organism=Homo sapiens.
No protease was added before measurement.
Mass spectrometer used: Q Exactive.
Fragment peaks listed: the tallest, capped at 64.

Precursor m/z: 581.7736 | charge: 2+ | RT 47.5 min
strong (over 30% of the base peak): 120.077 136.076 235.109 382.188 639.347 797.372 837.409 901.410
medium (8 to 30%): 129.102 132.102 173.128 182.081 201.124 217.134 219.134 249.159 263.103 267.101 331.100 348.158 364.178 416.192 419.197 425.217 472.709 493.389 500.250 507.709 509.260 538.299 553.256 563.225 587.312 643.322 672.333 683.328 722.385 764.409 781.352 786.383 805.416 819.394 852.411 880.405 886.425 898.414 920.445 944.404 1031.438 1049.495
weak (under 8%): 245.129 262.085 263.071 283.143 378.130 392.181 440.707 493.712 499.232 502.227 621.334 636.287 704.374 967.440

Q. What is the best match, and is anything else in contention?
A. FPHPGFNM[Oxidation]SL
How sure: almost certain, 99%

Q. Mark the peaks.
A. 797.372 b7+, 382.188 b3+, 219.134 y2+, 944.404 b8+, 132.102 y1+, 1031.438 b9+, 201.124 y2-H2O+, 683.328 b6+, 880.405 b8-CH4SO+, 472.709 b8++, 781.352 y7+, 416.192 internal PGFN, 507.709 b9-NH3++, 217.134 a2+, 364.178 b3-H2O+, 348.158 y3-H2O+, 563.225 internal PGFNM[Oxidation], 245.129 b2+, 967.440 b9-CH4SO+, 499.232 y9-H2O++

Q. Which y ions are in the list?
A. y1, y2 and y7.

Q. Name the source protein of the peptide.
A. Kallikrein-1 (KLK1, P06870), residues 96 to 105.